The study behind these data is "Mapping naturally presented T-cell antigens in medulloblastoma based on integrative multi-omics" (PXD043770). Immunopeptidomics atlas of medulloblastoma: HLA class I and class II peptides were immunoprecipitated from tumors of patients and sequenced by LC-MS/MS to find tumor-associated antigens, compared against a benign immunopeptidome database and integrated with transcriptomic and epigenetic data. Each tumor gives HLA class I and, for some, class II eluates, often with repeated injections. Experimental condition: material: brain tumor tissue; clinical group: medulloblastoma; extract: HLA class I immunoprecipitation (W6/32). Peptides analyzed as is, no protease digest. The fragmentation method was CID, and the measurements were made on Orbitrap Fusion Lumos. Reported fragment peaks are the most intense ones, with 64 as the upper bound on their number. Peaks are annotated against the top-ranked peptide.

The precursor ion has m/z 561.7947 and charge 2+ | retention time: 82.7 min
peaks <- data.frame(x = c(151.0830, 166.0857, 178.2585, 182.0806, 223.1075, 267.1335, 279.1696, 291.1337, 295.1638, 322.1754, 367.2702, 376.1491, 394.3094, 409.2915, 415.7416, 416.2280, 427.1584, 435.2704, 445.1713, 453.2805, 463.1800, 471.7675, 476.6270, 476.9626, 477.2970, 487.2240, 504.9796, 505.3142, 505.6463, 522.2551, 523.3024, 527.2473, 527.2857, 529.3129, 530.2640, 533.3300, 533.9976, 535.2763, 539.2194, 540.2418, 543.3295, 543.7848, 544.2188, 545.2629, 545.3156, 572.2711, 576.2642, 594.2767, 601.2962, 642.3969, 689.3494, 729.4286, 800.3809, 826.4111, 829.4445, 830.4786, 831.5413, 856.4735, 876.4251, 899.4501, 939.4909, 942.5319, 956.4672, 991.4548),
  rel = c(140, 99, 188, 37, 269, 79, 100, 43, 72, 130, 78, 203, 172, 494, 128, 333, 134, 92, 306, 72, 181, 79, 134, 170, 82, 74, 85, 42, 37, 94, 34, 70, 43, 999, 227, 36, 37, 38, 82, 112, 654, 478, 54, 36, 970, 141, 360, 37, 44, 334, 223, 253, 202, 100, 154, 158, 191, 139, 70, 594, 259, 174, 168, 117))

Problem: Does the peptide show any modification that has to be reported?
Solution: Negative.

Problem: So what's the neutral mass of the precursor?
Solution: 1121.575 Da, where the mass equals 2 times (m/z − 1.00728).

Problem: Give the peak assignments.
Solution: 166.09 [y1 +F] | 279.17 [y2 +L] | 416.23 [y3 +H] | 529.31 [y4 +L] | 642.40 [y5 +I] | 729.43 [y6 +S] | 830.48 [y7 +T] | 415.74 [y7++] | 594.28 [b5] | 376.15 [b3-H2O] | 463.18 [b4-H2O] | 576.26 [b5-H2O] | 689.35 [b6-H2O] | 826.41 [b7-H2O] | 939.49 [b8-H2O]

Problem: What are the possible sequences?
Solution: EYTSILHLF
Conf.: near certain, 99%
Likely interfering peptide: VPYPDDLVGF, charge 2, m/z 561.28; its peaks: 223.11 [y2] | 322.18 [y3] | 572.27 [b5] | 800.38 [b7] | 899.45 [b8] | 956.47 [b9]